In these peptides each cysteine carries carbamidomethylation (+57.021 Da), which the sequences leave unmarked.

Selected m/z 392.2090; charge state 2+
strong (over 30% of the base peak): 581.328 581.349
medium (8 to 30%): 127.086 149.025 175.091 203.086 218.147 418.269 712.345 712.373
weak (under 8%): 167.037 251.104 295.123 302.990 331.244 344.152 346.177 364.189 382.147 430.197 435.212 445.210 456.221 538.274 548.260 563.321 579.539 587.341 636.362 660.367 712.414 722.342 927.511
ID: AMYSIAK 98%
Molecular formula: C35H58N8O10S
Monoisotopic mass: 782.3997 Da
Mass error: +4.8 ppm
Explained intensity: 59%
Protein's organism: Escherichia coli
Precursor neutral mass: 782.403 Da
Peak identities: [(581.328, "y5"), (418.269, "y4"), (175.091, "a2"), (203.086, "b2"), (218.147, "y2"), (712.373, "y6"), (346.177, "internal-YSI-H2O"), (563.321, "y5-H2O"), (251.104, "internal-YS"), (382.147, "internal-MYS"), (364.189, "internal-YSI"), (548.260, "b5-H2O")]

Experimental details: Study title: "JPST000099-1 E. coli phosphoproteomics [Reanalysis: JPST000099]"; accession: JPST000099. The biological material was derived from Escherichia coli. Conditions of this sample: extract: phosphopeptide enrichment. Digestion of the proteins employed trypsin. Acquisition was done on TripleTOF 5600.